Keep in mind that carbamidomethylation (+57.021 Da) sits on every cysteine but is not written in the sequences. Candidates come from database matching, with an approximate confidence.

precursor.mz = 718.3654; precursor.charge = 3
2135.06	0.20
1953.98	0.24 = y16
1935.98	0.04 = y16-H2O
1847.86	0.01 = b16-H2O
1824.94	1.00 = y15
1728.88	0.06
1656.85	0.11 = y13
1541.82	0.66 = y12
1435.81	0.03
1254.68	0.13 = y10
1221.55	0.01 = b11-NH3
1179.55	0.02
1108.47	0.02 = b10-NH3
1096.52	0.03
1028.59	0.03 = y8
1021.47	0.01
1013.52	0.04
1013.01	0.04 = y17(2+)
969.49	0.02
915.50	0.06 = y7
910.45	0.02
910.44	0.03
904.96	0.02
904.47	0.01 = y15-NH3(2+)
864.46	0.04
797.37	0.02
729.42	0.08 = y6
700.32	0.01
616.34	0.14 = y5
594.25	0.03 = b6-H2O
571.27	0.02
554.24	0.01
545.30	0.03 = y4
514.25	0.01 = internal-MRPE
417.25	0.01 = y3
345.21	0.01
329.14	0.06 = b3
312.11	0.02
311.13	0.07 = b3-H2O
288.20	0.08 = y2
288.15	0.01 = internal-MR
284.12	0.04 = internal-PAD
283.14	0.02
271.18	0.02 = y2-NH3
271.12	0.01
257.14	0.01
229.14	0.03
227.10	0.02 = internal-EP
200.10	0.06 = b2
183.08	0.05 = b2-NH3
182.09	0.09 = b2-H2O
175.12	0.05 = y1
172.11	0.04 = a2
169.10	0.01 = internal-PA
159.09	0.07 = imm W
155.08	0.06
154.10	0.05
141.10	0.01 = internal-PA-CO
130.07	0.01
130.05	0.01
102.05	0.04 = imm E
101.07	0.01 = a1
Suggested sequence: QAEPADMRPEIWIAQELR (near certain)
PTMs: none
Error: +0.4 ppm
Explained intensity: 80%

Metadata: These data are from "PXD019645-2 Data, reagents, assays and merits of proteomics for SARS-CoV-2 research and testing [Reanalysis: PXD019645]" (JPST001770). Proteins were subjected to digestion with trypsin. Instrument: Orbitrap Fusion Lumos.